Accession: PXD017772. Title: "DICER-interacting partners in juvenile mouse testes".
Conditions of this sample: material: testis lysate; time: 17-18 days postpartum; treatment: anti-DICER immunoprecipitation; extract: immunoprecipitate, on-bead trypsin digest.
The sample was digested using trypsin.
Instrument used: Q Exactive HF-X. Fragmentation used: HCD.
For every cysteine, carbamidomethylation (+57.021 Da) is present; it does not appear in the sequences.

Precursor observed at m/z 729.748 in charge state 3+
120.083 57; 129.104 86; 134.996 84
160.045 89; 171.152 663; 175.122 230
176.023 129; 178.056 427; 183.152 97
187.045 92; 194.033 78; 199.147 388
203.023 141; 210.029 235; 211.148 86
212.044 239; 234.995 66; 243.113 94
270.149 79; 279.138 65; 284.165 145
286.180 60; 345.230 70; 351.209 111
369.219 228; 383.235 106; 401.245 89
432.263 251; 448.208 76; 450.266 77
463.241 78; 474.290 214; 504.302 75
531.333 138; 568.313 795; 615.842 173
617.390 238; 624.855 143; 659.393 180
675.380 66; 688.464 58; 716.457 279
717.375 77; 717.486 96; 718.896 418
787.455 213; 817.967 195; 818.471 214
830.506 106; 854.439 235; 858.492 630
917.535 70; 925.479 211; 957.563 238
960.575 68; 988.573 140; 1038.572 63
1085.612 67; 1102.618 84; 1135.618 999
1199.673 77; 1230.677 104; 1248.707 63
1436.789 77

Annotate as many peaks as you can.
175.122 -> y1+ +R | 345.230 -> y3+ +AV | 432.263 -> y4+ +S | 531.333 -> y5+ +V | 659.393 -> y6+ +Q | 787.455 -> y7+ +Q | 858.492 -> y8+ +A | 957.563 -> y9+ +V | 1199.673 -> y11+ +NQ | 504.302 -> b4+ | 617.390 -> b5+ +L | 716.457 -> b6+ +V | 830.506 -> b7+ +N | 917.535 -> b8+ +S | 988.573 -> b9+ +A | 1102.618 -> b10+ +N | 1230.677 -> b11+ +Q | 615.842 -> b11++ | 450.266 -> b8-H2O++ | 688.464 -> a6+ | 960.575 -> a9+ | 120.083 -> imm F

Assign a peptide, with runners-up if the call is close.
RTVFLVNSANQVAQQVSAVR, probability 0.90

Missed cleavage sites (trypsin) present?
Count: 1. Location: after R1.

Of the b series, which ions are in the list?
b4, b5, b6, b7, b8, b9, b10 and b11.

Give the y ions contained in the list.
y1, y3, y4, y5, y6, y7, y8, y9 and y11.

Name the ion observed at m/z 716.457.
The ion at m/z 716.457 is b6+, corresponding to the first 6 residues (RTVFLV), charge 1+.